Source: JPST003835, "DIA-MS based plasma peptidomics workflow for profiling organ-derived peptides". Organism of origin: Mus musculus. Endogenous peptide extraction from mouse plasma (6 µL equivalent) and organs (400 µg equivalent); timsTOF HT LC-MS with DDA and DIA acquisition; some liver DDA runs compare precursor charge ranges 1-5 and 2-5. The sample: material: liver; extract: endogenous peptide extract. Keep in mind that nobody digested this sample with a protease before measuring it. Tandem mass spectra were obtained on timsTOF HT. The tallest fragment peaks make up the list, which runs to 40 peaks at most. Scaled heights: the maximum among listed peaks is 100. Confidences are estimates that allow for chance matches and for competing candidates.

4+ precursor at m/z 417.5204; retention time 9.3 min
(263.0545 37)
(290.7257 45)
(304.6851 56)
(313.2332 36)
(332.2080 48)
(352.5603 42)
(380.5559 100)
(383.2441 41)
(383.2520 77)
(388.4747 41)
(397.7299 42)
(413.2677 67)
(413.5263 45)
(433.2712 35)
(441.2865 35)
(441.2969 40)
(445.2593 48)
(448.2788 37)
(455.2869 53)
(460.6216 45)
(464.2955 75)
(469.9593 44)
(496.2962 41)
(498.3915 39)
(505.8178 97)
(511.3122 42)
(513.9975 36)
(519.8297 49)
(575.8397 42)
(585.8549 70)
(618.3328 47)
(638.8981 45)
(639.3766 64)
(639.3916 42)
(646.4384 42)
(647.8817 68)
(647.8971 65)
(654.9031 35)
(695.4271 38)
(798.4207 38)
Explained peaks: 448.28 is y7++, 585.85 is y9++ +KF, 313.23 is b5++, 455.29 is b7++ +FH, 647.90 is b10++ +EQK, 469.96 is b11+++ +L, 511.31 is b8-NH3++, 638.90 is b10-H2O++, 639.38 is b10-NH3++, 695.43 is b11-H2O++, 413.27 is prec-NH3++++
Candidates:
#1 VRKLKFHEQKLLK | 98%
Modifications: none; Molecular formula: C78H135N23O17; Theoretical neutral mass: 1666.0406 Da; Explained intensity: 28%; Protein: U3 small nucleolar ribonucleoprotein protein IMP3 (Imp3, Q921Y2); Protein's organism: Mus musculus